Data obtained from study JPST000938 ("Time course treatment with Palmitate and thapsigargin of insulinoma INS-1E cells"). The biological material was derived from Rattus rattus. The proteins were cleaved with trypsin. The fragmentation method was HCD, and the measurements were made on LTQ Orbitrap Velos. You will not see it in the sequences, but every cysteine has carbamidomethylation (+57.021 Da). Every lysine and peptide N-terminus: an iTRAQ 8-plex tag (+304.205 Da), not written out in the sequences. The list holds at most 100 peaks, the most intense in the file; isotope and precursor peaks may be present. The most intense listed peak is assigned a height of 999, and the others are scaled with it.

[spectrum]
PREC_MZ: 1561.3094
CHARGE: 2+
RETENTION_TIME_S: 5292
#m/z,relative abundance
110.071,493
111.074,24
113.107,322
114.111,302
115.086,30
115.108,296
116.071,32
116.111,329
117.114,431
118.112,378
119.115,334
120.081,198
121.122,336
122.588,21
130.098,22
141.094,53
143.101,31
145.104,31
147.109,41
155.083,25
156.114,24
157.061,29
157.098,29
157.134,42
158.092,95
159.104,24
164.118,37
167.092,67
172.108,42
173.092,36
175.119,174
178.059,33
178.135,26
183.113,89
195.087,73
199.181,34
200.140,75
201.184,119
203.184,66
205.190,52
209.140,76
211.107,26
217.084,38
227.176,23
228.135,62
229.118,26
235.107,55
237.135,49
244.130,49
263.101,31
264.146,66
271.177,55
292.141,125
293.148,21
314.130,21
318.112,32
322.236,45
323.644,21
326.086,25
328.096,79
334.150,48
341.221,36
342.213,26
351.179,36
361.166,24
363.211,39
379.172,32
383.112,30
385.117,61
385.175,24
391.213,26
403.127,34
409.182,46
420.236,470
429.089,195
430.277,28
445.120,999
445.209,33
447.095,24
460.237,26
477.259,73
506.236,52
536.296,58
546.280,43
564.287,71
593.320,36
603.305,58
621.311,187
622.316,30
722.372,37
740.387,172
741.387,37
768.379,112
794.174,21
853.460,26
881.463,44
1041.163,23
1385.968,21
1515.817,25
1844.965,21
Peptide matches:
* DGSGFLINLIDSPGHVDFSSEVTAALR	highly likely
PTMs: only the fixed ones | Theoretical neutral mass: 3120.6034 Da | Precursor mass error: +0.3 ppm | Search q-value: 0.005 | From protein: Elongation factor 2 (Eef2, P05197) | Residues whose order the peaks leave open: I7-T23, A24-L26
Labelled peaks:
immonium H: 110.071
immonium H iso1: 111.074
tag reporter: 113.107
tag reporter: 114.111
tag reporter: 115.108
tag reporter: 116.111
tag reporter: 117.114
tag reporter: 118.112
tag reporter: 119.115
tag reporter: 121.122
y1-17: 158.092
y1: 175.119
internal TAA: 244.130
y2-17: 271.177
internal PGH: 292.141
internal PGH iso1: 293.148
internal LIN: 341.221
y3-17: 342.213
internal SPGH: 379.172
internal PGHV: 391.213
internal GHVD: 409.182
b1: 420.236
y4: 430.277
b2: 477.259
internal PGHVD: 506.236
a3: 536.296
b3-18: 546.280
b3: 564.287
a4: 593.320
b4-18: 603.305
b4: 621.311
b4 iso1: 622.316
a5: 740.387
a5 iso1: 741.387
b5: 768.379
a6: 853.460
b6: 881.463